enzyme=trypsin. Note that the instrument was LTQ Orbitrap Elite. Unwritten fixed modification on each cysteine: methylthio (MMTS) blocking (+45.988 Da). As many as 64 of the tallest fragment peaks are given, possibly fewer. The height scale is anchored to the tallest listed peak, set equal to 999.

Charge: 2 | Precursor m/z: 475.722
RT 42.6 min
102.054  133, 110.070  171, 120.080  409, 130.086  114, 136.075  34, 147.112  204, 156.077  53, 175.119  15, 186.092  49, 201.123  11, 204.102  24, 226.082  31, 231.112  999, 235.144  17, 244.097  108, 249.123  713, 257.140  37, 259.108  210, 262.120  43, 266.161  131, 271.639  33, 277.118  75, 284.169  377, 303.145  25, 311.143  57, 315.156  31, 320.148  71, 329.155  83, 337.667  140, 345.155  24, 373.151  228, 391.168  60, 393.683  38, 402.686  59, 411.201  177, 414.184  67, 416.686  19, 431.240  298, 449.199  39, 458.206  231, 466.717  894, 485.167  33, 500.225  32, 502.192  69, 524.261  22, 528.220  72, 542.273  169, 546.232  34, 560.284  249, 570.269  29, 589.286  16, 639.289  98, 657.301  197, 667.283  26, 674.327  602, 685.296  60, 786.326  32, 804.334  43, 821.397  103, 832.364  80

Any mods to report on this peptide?
The answer is no.

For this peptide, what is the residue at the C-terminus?
K (lysine).

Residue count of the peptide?
The peptide has 7 residues.

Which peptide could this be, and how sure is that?
EFNEFHK
Reliability: 99%
Other contenders: none in contention

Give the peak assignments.
147.112,y1
284.169,y2
431.240,y3
560.284,y4
674.327,y5
337.667,y5^2
821.397,y6
411.201,y6^2
277.118,b2
804.334,b6
130.086,y1-NH3
266.161,y2-H2O
542.273,y4-H2O
271.639,y4-H2O^2
657.301,y5-NH3
329.155,y5-NH3^2
402.686,y6-NH3^2
259.108,b2-H2O
373.151,b3-H2O
502.192,b4-H2O
786.326,b6-H2O
102.054,a1
249.123,a2
466.717,prec-H2O^2
262.120,FN internal
528.220,NEFH internal
110.070,imm H
120.080,imm F